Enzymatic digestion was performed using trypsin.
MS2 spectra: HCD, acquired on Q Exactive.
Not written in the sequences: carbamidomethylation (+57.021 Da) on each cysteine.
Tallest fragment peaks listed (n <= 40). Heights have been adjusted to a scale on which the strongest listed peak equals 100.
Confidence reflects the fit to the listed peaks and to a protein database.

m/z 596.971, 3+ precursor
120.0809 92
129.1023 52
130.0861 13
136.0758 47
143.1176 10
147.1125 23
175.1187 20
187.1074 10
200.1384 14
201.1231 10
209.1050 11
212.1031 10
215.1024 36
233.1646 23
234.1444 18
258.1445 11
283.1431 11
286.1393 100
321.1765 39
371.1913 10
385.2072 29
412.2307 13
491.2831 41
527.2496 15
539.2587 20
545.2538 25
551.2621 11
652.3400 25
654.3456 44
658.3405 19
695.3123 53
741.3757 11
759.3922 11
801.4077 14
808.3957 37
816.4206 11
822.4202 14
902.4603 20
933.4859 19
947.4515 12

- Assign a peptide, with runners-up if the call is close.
  KATEDLTQTFYGISSK
Confidence in the match: almost certain, 99%

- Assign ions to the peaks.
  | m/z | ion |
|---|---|
| 120.0809 | immonium F |
| 129.1023 | y1-H2O |
| 136.0758 | immonium Y |
| 654.3456 | y6 |
| 491.2831 | y5 |
| 321.1765 | y3 |
| 545.2538 | b5 |
| 147.1125 | y1 |
| 902.4603 | y8 |
| 658.3405 | b6 |
| 234.1444 | y2 |
| 527.2496 | b5-H2O |
| 801.4077 | y7 |
| 200.1384 | b2 |
| 130.0861 | y1-NH3 |
| 258.1445 | internal-GIS |
| 741.3757 | b7-H2O |
| 759.3922 | b7 |
| 371.1913 | b7-H2O^2 |
| 201.1231 | internal-IS |

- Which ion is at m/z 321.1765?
  m/z 321.1765 corresponds to y3, i.e. the last 3 residues (SSK), charge 1+.